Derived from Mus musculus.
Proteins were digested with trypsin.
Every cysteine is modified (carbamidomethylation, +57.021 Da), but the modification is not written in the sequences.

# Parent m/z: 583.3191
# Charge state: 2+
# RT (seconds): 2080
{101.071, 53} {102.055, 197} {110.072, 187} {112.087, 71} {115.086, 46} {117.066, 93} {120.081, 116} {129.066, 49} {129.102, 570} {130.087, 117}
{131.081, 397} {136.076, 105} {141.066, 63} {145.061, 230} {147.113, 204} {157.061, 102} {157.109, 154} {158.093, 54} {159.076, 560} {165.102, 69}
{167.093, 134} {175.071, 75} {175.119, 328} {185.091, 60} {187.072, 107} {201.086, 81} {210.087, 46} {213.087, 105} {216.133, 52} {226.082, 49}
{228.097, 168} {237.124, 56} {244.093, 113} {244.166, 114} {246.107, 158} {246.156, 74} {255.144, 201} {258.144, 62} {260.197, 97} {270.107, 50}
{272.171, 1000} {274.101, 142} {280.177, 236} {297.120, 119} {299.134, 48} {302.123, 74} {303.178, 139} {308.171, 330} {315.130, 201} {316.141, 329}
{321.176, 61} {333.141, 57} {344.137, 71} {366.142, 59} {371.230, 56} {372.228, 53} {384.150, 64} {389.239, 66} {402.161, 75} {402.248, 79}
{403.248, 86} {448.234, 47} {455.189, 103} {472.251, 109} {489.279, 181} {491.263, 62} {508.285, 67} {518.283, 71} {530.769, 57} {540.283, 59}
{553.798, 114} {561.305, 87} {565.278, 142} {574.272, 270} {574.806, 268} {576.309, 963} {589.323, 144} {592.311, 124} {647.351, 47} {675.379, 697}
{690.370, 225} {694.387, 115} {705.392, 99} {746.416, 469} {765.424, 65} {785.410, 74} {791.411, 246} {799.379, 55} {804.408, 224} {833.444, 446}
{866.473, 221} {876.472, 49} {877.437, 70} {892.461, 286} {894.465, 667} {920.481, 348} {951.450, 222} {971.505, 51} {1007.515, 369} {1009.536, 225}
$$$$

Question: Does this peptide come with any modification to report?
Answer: None.

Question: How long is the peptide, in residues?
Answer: 10 residues.

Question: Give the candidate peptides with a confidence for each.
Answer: RPLTPEAEPR [firm, 99%]

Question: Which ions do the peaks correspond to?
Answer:
| m/z | ion |
|---|---|
| 272.17 | y2 |
| 894.47 | b8 |
| 175.12 | y1 |
| 574.81 | precursor-NH3(2+) |
| 1009.54 | y9 |
| 866.47 | a8 |
| 255.14 | y2-NH3 |
| 102.06 | E immonium |
| 157.11 | y1-H2O |
| 694.39 | b6 |
| 472.25 | y4 |
| 112.09 | R-NH3 immonium |
| 877.44 | b8-NH3 |
| 765.42 | b7 |
| 158.09 | y1-NH3 |